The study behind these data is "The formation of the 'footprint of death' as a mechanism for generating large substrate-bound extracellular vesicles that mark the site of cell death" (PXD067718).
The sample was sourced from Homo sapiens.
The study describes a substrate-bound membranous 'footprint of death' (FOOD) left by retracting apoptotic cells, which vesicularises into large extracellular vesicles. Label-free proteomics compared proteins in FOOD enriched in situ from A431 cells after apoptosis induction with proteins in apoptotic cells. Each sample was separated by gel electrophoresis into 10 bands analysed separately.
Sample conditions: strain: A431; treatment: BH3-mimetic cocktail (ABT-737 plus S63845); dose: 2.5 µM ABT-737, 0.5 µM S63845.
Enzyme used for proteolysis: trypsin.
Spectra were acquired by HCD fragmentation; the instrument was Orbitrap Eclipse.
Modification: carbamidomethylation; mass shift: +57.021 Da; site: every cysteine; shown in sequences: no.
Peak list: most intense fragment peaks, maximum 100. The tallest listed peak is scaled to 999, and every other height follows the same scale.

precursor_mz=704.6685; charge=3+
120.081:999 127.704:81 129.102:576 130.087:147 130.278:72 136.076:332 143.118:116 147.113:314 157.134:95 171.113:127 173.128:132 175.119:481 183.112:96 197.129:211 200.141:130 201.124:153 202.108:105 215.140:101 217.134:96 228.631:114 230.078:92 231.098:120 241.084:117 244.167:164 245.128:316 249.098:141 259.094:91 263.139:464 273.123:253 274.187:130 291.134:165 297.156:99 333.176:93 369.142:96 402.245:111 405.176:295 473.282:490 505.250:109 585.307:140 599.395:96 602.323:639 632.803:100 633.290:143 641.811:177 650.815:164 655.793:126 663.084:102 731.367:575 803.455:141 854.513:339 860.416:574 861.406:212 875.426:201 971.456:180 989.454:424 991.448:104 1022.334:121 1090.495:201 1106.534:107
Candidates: {"(ac)-TFNIKNDFTEEEEAQVR": 0.90}
Elemental formula: C91H138N24O34; Theoretical neutral mass: 2110.9807 Da; Precursor error: +1.4 ppm; Matched intensity: 51%; Backbone bonds with an ion: 12 of 16; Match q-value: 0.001; Protein match: S-phase kinase-associated protein 1 (SKP1, P63208); Protein's organism: Homo sapiens; Stretches of unproven order: T1-F2, I4-D7
Fragment annotation: 120.081 immonium F, 602.323 y5, 731.367 y6, 860.416 y7, 473.282 y4, 175.119 y1, 263.139 a2, 989.454 y8, 405.176 b3, 273.123 b2-H2O, 1090.495 y9, 875.426 b7, 291.134 b2, 274.187 y2, 231.098 internal TE, 228.631 y4-NH3++, 402.245 y3, 230.078 internal ND, 259.094 internal EE